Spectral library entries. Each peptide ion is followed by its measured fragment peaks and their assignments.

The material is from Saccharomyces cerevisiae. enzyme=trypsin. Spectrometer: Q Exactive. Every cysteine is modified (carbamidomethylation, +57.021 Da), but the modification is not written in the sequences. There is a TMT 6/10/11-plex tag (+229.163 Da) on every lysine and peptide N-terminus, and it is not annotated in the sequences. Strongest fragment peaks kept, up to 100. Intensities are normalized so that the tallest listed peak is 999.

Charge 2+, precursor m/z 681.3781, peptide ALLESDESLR
(230.171;999) [tag ion]
(401.280;587)
(400.277;546)
(500.349;400)
(414.292;376) [b2]
(287.192;340)
(175.119;312) [y1]
(373.285;295)
(372.282;277)
(1203.624;255)
(504.279;219) [y4]
(527.377;214) [b3]
(499.346;202)
(472.354;197)
(835.426;195)
(858.479;194) [b6]
(376.277;188)
(518.359;182)
(301.208;179) [b1]
(343.255;132)
(656.420;119) [b4]
(273.213;104) [a1]
(471.351;97)
(315.260;91)
(706.338;90) [y6]
(375.235;89) [y3]
(1061.549;85) [y9]
(386.298;82) [a2]
(1074.556;80) [b8]
(188.160;80)
(987.523;79) [b7]
(158.093;79) [y1-17]
(110.072;79)
(517.355;78)
(653.350;72)
(176.160;70)
(259.198;69)
(173.150;65)
(660.352;64)
(518.278;64)
(948.456;60)
(1186.598;57)
(228.511;55)
(136.076;55)
(115.087;54)
(1056.547;53) [b8-18]
(120.081;52)
(173.129;51)
(186.153;45)
(1132.591;44)
(226.119;44)
(271.178;41) [y2-17]
(201.124;40)
(955.490;40)
(1019.542;37)
(289.119;36)
(486.268;35) [y4-18]
(116.071;34)
(759.423;34)
(112.087;34) [immonium R-17]
(499.382;33) [a3]
(199.072;33)
(659.351;33)
(329.240;33)
(743.452;32) [b5]
(672.372;32) [parent-18(2+)]
(959.529;32) [a7]
(426.771;32)
(731.428;31)
(301.245;31)
(359.214;31)
(317.204;31)
(229.168;30)
(388.241;29)
(314.100;29) [internal ESD-18]
(663.412;27)
(248.182;27)
(444.266;26)
(400.254;26)
(653.420;24)
(425.768;24)
(217.083;24)
(602.281;24) [y5-17]
(331.220;23)
(159.092;23)
(695.409;23)
(456.340;23)
(649.370;23)
(376.151;22)
(393.235;22)
(313.152;22)
(243.135;22)
(358.210;21) [y3-17]
(399.294;21)
(185.165;21)
(156.114;21)
(428.263;20)
(332.109;20) [internal ESD]
(630.334;20)
(1046.558;19) [a8]
Confidence: 0.99

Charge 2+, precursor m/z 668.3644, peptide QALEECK
(230.171;999) [tag ion]
(492.266;342)
(521.278;148)
(416.236;145)
(358.230;120) [b1]
(429.267;115) [b2]
(377.239;114)
(376.277;100) [y1]
(1180.620;99)
(349.245;95)
(330.234;87) [a1]
(344.214;84)
(563.303;75)
(978.517;74) [y6]
(188.160;74)
(176.160;73)
(388.241;72)
(287.192;68)
(173.150;68)
(650.332;67)
(665.350;64) [y3]
(186.153;62)
(175.119;61)
(1178.592;59)
(671.395;58) [b4]
(1177.601;55)
(580.302;55)
(536.308;54) [y2]
(503.266;54)
(581.315;54)
(345.198;51)
(542.351;50) [b3]
(794.390;48) [y4]
(209.092;44)
(597.326;44)
(317.203;42)
(500.305;39)
(907.476;38) [y5]
(464.292;36)
(579.322;36)
(359.029;35)
(175.157;33)
(832.425;33)
(355.162;33)
(393.234;32)
(475.273;32)
(248.182;30)
(365.239;30)
(800.436;29) [b5]
(213.088;29)
(401.271;29) [a2]
(1106.571;28)
(173.092;28)
(301.245;27)
(480.267;26)
(559.304;26)
(473.257;25)
(539.279;23)
(426.199;23)
(535.310;23)
(761.390;23)
(247.198;23)
(329.239;22)
(280.130;22)
(1007.467;22)
(181.098;22)
(273.213;21)
(514.355;21) [a3]
(110.072;21)
(227.104;20)
(420.282;19)
(331.219;19)
(316.219;19)
(256.130;18)
(1163.596;18)
(167.056;18)
(465.275;17)
(298.141;17)
(359.213;17)
(863.468;17)
(437.280;17)
(327.167;17)
(120.081;16)
(259.197;16)
(960.473;16) [b6]
(228.515;16)
(463.287;15)
(551.324;14)
(463.311;14)
(491.282;14)
(640.397;14)
(228.506;14)
(219.148;13)
(225.044;13)
(772.443;13) [a5]
(229.167;13)
(201.087;13)
(459.278;13)
(136.076;12)
(659.856;12) [parent-17(2+)]
Confidence: 0.90